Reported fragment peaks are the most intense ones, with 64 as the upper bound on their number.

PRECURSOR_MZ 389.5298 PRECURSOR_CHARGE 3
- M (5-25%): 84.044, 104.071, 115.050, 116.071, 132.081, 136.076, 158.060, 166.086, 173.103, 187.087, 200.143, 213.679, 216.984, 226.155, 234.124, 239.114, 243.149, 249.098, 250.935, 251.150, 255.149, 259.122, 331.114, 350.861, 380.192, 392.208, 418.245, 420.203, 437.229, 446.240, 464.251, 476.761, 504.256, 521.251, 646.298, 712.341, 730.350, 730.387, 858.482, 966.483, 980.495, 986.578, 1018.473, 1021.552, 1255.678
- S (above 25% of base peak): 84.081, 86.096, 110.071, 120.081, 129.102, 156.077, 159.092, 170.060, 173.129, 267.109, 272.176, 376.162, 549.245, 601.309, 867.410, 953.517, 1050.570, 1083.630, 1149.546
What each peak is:
- y(1), 156.077
- y(3), 376.162
- y(4), 504.256
- y(5), 601.309
- y(6), 730.350
- y(7), 867.410
- y(8), 980.495
- b(3), 437.229
- y(6)-H2O, 712.341
- a(2), 272.176
- internal PK, 226.155
- internal HE-CO, 239.114
- internal HE-H2O, 249.098
- internal IH, 251.150
- internal HE, 267.109
- internal IHE, 380.192
- internal PKGY, 446.240
- Imm-E-H2O, 84.044
- Imm-K-NH3, 84.081
- Imm-L/I, 86.096
- Imm-H, 110.071
- Imm-Y, 136.076
- Imm-W, 159.092
Top candidate: WIHEPKGYH (near certain)
Precursor mass error: +0.6 ppm; Intensity explained: 52%; Cleavages seen: 7 of 8; Protein match: Transforming growth factor beta-1 proprotein (TGFB1, P01137)

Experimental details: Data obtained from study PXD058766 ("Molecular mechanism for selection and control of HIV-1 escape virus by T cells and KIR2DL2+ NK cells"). Species listed for the study: Homo sapiens and Human immunodeficiency virus 1. Recorded for this sample: strain: CD4.221-C*12:02; material: B lymphoblastoid cells; treatment: HIV-1 NL4-3 PolV472A infection; genotype: virus Pol V472A mutant; time: 3 days post infection; extract: HLA class I peptides (W6/32 immunoprecipitation); fraction: odd fraction pool. The peptides were measured without protease digestion. Mass spectrometer: Q Exactive HF.